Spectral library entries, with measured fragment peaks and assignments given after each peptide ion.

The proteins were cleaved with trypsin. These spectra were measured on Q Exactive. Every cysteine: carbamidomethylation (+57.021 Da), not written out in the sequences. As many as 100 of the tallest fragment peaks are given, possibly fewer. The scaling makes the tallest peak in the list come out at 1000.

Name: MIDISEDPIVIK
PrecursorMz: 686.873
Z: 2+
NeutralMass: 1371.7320
ions:
  - {mz: 1128.609, intensity: 136, ann: "y10+"}
  - {mz: 1069.603, intensity: 27}
  - {mz: 1067.182, intensity: 25}
  - {mz: 1013.568, intensity: 33}
  - {mz: 987.469, intensity: 42}
  - {mz: 901.510, intensity: 31}
  - {mz: 900.493, intensity: 94, ann: "y8+"}
  - {mz: 888.400, intensity: 39}
  - {mz: 859.453, intensity: 24}
  - {mz: 750.191, intensity: 32}
  - {mz: 641.309, intensity: 81}
  - {mz: 604.249, intensity: 20}
  - {mz: 569.401, intensity: 306, ann: "y5+"}
  - {mz: 560.228, intensity: 34}
  - {mz: 551.387, intensity: 20}
  - {mz: 542.240, intensity: 71}
  - {mz: 539.280, intensity: 30}
  - {mz: 442.332, intensity: 26}
  - {mz: 442.271, intensity: 36}
  - {mz: 429.160, intensity: 48, ann: "int SEDP"}
  - {mz: 425.238, intensity: 34, ann: "int DPIV"}
  - {mz: 423.295, intensity: 21, ann: "int PIVI"}
  - {mz: 392.214, intensity: 20}
  - {mz: 360.158, intensity: 302, ann: "b3+"}
  - {mz: 359.264, intensity: 96, ann: "y3+"}
  - {mz: 357.251, intensity: 18}
  - {mz: 332.108, intensity: 86, ann: "int SED"}
  - {mz: 326.169, intensity: 84, ann: "int DPI"}
  - {mz: 310.212, intensity: 164, ann: "int PIV"}
  - {mz: 280.164, intensity: 17}
  - {mz: 272.159, intensity: 102}
  - {mz: 260.196, intensity: 71, ann: "y2+"}
  - {mz: 250.225, intensity: 17}
  - {mz: 245.132, intensity: 126, ann: "b2+"}
  - {mz: 229.118, intensity: 90, ann: "int ID"}
  - {mz: 227.175, intensity: 20}
  - {mz: 227.139, intensity: 34}
  - {mz: 217.137, intensity: 1000, ann: "a2+"}
  - {mz: 217.081, intensity: 20, ann: "int SE"}
  - {mz: 216.357, intensity: 16}
  - {mz: 215.140, intensity: 17}
  - {mz: 211.144, intensity: 190, ann: "int PI"}
  - {mz: 201.123, intensity: 133, ann: "int IS"}
  - {mz: 200.104, intensity: 18}
  - {mz: 199.181, intensity: 20}
  - {mz: 185.164, intensity: 59}
  - {mz: 185.092, intensity: 24}
  - {mz: 183.149, intensity: 130, ann: "int PI-CO"}
  - {mz: 175.119, intensity: 38}
  - {mz: 172.115, intensity: 374}
  - {mz: 169.134, intensity: 18}
  - {mz: 169.060, intensity: 19}
  - {mz: 159.090, intensity: 16}
  - {mz: 159.076, intensity: 88}
  - {mz: 157.133, intensity: 19}
  - {mz: 157.097, intensity: 58}
  - {mz: 155.081, intensity: 64}
  - {mz: 147.112, intensity: 132, ann: "y1+"}
  - {mz: 143.118, intensity: 18}
  - {mz: 136.075, intensity: 104}
  - {mz: 130.086, intensity: 99, ann: "y1-NH3+"}
  - {mz: 129.102, intensity: 150, ann: "y1-H2O+"}
  - {mz: 127.087, intensity: 34}
  - {mz: 120.081, intensity: 171}
  - {mz: 110.071, intensity: 34}
  - {mz: 106.361, intensity: 14}
  - {mz: 104.053, intensity: 315, ann: "imm. M"}
  - {mz: 102.055, intensity: 36, ann: "imm. E"}
  - {mz: 101.071, intensity: 18}
Posterior probability: 0.99

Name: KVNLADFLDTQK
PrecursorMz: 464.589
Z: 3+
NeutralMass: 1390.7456
ions:
  - {mz: 931.399, intensity: 53}
  - {mz: 799.045, intensity: 62}
  - {mz: 721.354, intensity: 42}
  - {mz: 641.360, intensity: 151, ann: "b6+"}
  - {mz: 604.326, intensity: 75, ann: "y5+"}
  - {mz: 491.247, intensity: 239, ann: "y4+"}
  - {mz: 473.235, intensity: 49, ann: "y4-H2O+"}
  - {mz: 455.294, intensity: 139, ann: "b4+"}
  - {mz: 442.341, intensity: 34}
  - {mz: 442.285, intensity: 76}
  - {mz: 376.217, intensity: 171, ann: "y3+"}
  - {mz: 361.025, intensity: 190}
  - {mz: 342.214, intensity: 65, ann: "b3+"}
  - {mz: 330.173, intensity: 38}
  - {mz: 327.129, intensity: 37}
  - {mz: 299.171, intensity: 46, ann: "int NLA"}
  - {mz: 288.201, intensity: 72}
  - {mz: 275.171, intensity: 39, ann: "y2+"}
  - {mz: 258.144, intensity: 234, ann: "y2-NH3+"}
  - {mz: 257.162, intensity: 41, ann: "y2-H2O+"}
  - {mz: 240.133, intensity: 33}
  - {mz: 239.151, intensity: 31}
  - {mz: 237.122, intensity: 37, ann: "y4-H2O++"}
  - {mz: 235.107, intensity: 118}
  - {mz: 230.113, intensity: 50, ann: "int TQ"}
  - {mz: 228.134, intensity: 97, ann: "int NL"}
  - {mz: 226.116, intensity: 29}
  - {mz: 218.139, intensity: 43}
  - {mz: 217.080, intensity: 28, ann: "int DT"}
  - {mz: 216.098, intensity: 53}
  - {mz: 211.085, intensity: 44}
  - {mz: 205.101, intensity: 44}
  - {mz: 200.139, intensity: 67, ann: "int NL-CO"}
  - {mz: 199.071, intensity: 45, ann: "int DT-H2O"}
  - {mz: 198.123, intensity: 38}
  - {mz: 197.129, intensity: 28}
  - {mz: 187.070, intensity: 34, ann: "int AD"}
  - {mz: 178.327, intensity: 26}
  - {mz: 175.119, intensity: 85}
  - {mz: 173.128, intensity: 67}
  - {mz: 155.080, intensity: 39}
  - {mz: 147.112, intensity: 157, ann: "y1+"}
  - {mz: 145.009, intensity: 37}
  - {mz: 143.117, intensity: 44}
  - {mz: 136.075, intensity: 233}
  - {mz: 130.086, intensity: 125, ann: "y1-NH3+"}
  - {mz: 129.102, intensity: 366, ann: "y1-H2O+"}
  - {mz: 129.065, intensity: 38}
  - {mz: 120.081, intensity: 1000, ann: "imm. F"}
  - {mz: 119.081, intensity: 43}
  - {mz: 110.071, intensity: 51}
  - {mz: 102.055, intensity: 26}
  - {mz: 101.071, intensity: 96, ann: "imm. Q"}
Posterior probability: 0.99

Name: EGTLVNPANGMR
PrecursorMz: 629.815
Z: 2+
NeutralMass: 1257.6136
ions:
  - {mz: 971.503, intensity: 91, ann: "y9+"}
  - {mz: 858.421, intensity: 658, ann: "y8+"}
  - {mz: 783.321, intensity: 89}
  - {mz: 760.367, intensity: 87}
  - {mz: 759.353, intensity: 908, ann: "y7+"}
  - {mz: 731.997, intensity: 95}
  - {mz: 717.380, intensity: 76}
  - {mz: 645.311, intensity: 1000, ann: "y6+"}
  - {mz: 383.194, intensity: 174, ann: "b4-H2O+"}
  - {mz: 373.575, intensity: 69}
  - {mz: 355.197, intensity: 95}
  - {mz: 337.186, intensity: 234}
  - {mz: 313.183, intensity: 63}
  - {mz: 305.163, intensity: 77}
  - {mz: 296.107, intensity: 275}
  - {mz: 288.120, intensity: 255, ann: "b3+"}
  - {mz: 270.109, intensity: 197, ann: "b3-H2O+"}
  - {mz: 263.140, intensity: 461}
  - {mz: 252.099, intensity: 82}
  - {mz: 249.936, intensity: 58}
  - {mz: 242.150, intensity: 92}
  - {mz: 242.112, intensity: 89}
  - {mz: 224.104, intensity: 72}
  - {mz: 211.453, intensity: 56}
  - {mz: 204.098, intensity: 52}
  - {mz: 200.103, intensity: 63}
  - {mz: 198.192, intensity: 51}
  - {mz: 197.129, intensity: 63}
  - {mz: 187.145, intensity: 84}
  - {mz: 187.072, intensity: 67, ann: "b2+"}
  - {mz: 185.164, intensity: 119}
  - {mz: 184.219, intensity: 62}
  - {mz: 175.119, intensity: 160, ann: "y1+"}
  - {mz: 171.113, intensity: 266}
  - {mz: 143.118, intensity: 367}
  - {mz: 136.076, intensity: 376}
  - {mz: 133.044, intensity: 116}
  - {mz: 129.102, intensity: 303}
  - {mz: 124.399, intensity: 69}
  - {mz: 120.081, intensity: 63}
  - {mz: 115.087, intensity: 67}
  - {mz: 112.048, intensity: 148}
  - {mz: 102.055, intensity: 90, ann: "a1+"}
  - {mz: 101.072, intensity: 60}
Posterior probability: 0.99

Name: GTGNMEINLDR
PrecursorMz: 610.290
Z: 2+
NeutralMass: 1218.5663
ions:
  - {mz: 1107.540, intensity: 38}
  - {mz: 1061.493, intensity: 273, ann: "y9+"}
  - {mz: 1044.469, intensity: 98, ann: "y9-NH3+"}
  - {mz: 1036.498, intensity: 94}
  - {mz: 1004.484, intensity: 80, ann: "y8+"}
  - {mz: 971.154, intensity: 25}
  - {mz: 900.414, intensity: 31}
  - {mz: 890.436, intensity: 436, ann: "y7+"}
  - {mz: 873.444, intensity: 184}
  - {mz: 856.412, intensity: 141}
  - {mz: 855.418, intensity: 21}
  - {mz: 828.467, intensity: 21}
  - {mz: 769.383, intensity: 24}
  - {mz: 759.397, intensity: 802, ann: "y6+"}
  - {mz: 745.382, intensity: 455}
  - {mz: 741.385, intensity: 124, ann: "y6-H2O+"}
  - {mz: 728.351, intensity: 40}
  - {mz: 630.354, intensity: 1000, ann: "y5+"}
  - {mz: 613.328, intensity: 39, ann: "y5-NH3+"}
  - {mz: 573.196, intensity: 18, ann: "b6-NH3+"}
  - {mz: 528.239, intensity: 28}
  - {mz: 517.270, intensity: 461, ann: "y4+"}
  - {mz: 516.312, intensity: 31}
  - {mz: 504.729, intensity: 16}
  - {mz: 500.245, intensity: 119, ann: "y4-NH3+"}
  - {mz: 461.179, intensity: 21, ann: "b5+"}
  - {mz: 444.153, intensity: 16, ann: "b5-NH3+"}
  - {mz: 442.498, intensity: 20}
  - {mz: 442.442, intensity: 31}
  - {mz: 428.217, intensity: 64}
  - {mz: 421.204, intensity: 18}
  - {mz: 416.157, intensity: 20}
  - {mz: 403.228, intensity: 144, ann: "y3+"}
  - {mz: 386.203, intensity: 26, ann: "y3-NH3+"}
  - {mz: 385.181, intensity: 16}
  - {mz: 368.154, intensity: 72}
  - {mz: 367.171, intensity: 20}
  - {mz: 365.090, intensity: 23}
  - {mz: 357.174, intensity: 29, ann: "int EIN"}
  - {mz: 355.068, intensity: 79}
  - {mz: 354.122, intensity: 32}
  - {mz: 343.159, intensity: 21, ann: "int NLD"}
  - {mz: 341.110, intensity: 19}
  - {mz: 339.163, intensity: 30, ann: "int EIN-H2O"}
  - {mz: 337.185, intensity: 26}
  - {mz: 330.140, intensity: 21, ann: "b4+"}
  - {mz: 313.112, intensity: 77, ann: "b4-NH3+"}
  - {mz: 312.129, intensity: 24, ann: "b4-H2O+"}
  - {mz: 295.102, intensity: 18}
  - {mz: 292.128, intensity: 31}
  - {mz: 290.144, intensity: 109, ann: "y2+"}
  - {mz: 286.084, intensity: 90}
  - {mz: 285.117, intensity: 84}
  - {mz: 275.101, intensity: 21}
  - {mz: 274.186, intensity: 168}
  - {mz: 273.118, intensity: 103, ann: "y2-NH3+"}
  - {mz: 267.108, intensity: 52}
  - {mz: 261.089, intensity: 80, ann: "int ME"}
  - {mz: 257.196, intensity: 58}
  - {mz: 257.160, intensity: 16}
  - {mz: 235.104, intensity: 17}
  - {mz: 233.094, intensity: 24, ann: "int ME-CO"}
  - {mz: 230.076, intensity: 27}
  - {mz: 229.118, intensity: 25, ann: "int LD"}
  - {mz: 228.133, intensity: 90, ann: "int IN"}
  - {mz: 218.093, intensity: 20}
  - {mz: 215.138, intensity: 29}
  - {mz: 211.070, intensity: 22}
  - {mz: 210.086, intensity: 34}
  - {mz: 207.112, intensity: 36}
  - {mz: 201.123, intensity: 31, ann: "int LD-CO"}
  - {mz: 200.138, intensity: 54, ann: "int IN-CO"}
  - {mz: 198.087, intensity: 99, ann: "b3-H2O+"}
  - {mz: 197.128, intensity: 23}
  - {mz: 185.128, intensity: 94}
  - {mz: 183.112, intensity: 29}
  - {mz: 181.096, intensity: 148}
  - {mz: 175.118, intensity: 756, ann: "y1+"}
  - {mz: 172.071, intensity: 135, ann: "int GN"}
  - {mz: 159.076, intensity: 235, ann: "b2+"}
  - {mz: 158.092, intensity: 102, ann: "y1-NH3+"}
  - {mz: 157.133, intensity: 180}
  - {mz: 155.045, intensity: 21}
  - {mz: 153.065, intensity: 66}
  - {mz: 147.112, intensity: 30}
  - {mz: 147.044, intensity: 25}
  - {mz: 141.065, intensity: 155, ann: "b2-H2O+"}
  - {mz: 136.075, intensity: 772}
  - {mz: 131.081, intensity: 240, ann: "a2+"}
  - {mz: 130.096, intensity: 23}
  - {mz: 127.050, intensity: 101}
  - {mz: 120.080, intensity: 30}
  - {mz: 119.049, intensity: 29}
  - {mz: 116.071, intensity: 27}
  - {mz: 113.071, intensity: 164}
  - {mz: 112.086, intensity: 28, ann: "imm. R-NH3"}
  - {mz: 110.071, intensity: 44}
  - {mz: 104.053, intensity: 200, ann: "imm. M"}
  - {mz: 102.055, intensity: 47, ann: "imm. E"}
  - {mz: 101.070, intensity: 60}
Posterior probability: 0.99